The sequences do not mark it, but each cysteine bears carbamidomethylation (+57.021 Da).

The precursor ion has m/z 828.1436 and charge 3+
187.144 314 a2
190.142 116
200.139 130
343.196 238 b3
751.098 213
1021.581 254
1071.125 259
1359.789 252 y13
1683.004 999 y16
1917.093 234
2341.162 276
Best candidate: TLQVATADPLIATVTLKDNVATVK
Estimated confidence: 60%
Alternative assignments: none
Precursor neutral mass: 2481.409 Da

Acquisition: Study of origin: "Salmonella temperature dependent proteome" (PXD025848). Material from Salmonella enterica subsp. enterica serovar Typhimurium str. 14028S was analysed. Recorded for this sample: strain: 14028s (NCTC 12023); genotype: wild type; material: whole cell lysate; treatment: growth temperature 20 °C; medium: LB medium. Digestion enzyme: trypsin. Acquisition was done on Q Exactive.